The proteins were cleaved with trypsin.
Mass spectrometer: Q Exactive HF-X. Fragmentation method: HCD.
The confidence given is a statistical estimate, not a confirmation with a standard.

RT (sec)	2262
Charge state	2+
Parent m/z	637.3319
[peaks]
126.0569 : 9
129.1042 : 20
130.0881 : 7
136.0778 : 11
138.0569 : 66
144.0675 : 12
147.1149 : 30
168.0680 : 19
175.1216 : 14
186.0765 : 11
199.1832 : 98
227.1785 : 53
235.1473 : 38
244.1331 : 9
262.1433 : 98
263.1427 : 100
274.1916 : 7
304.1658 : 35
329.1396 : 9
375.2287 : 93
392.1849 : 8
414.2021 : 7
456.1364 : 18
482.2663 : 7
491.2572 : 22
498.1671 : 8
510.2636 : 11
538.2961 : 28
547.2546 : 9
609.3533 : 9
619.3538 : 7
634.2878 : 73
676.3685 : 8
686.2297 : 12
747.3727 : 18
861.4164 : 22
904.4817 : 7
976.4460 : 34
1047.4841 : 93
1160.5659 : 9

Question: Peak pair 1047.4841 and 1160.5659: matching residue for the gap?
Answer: Delta = 113.0818; match: leucine or isoleucine (L/I) (residue mass 113.0841).

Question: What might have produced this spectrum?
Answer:
1) LLADNISQDER - confident, 99%

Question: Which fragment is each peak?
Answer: y1 at 175.1216 | y2 at 304.1658 | y4 at 547.2546 | y5 at 634.2878 | y6 at 747.3727 | y7 at 861.4164 | y8 at 976.4460 | y9 at 1047.4841 | y10 at 1160.5659 | b2 at 227.1785 | b5-NH3 at 510.2636 | a2 at 199.1832 | internal LADN at 414.2021

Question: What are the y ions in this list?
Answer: y1, y2, y4, y5, y6, y7, y8, y9 and y10.

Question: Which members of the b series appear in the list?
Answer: b2.

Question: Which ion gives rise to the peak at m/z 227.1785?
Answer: The peak at m/z 227.1785 is the ion b2, which here means the first 2 residues (LL), charge 1+.

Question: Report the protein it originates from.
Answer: Bacteriocin immunity protein (KII88_04230, A0AB35FYU9, Leuconostoc gelidum), residues 20 to 30; number of other genes with the same peptide: 1.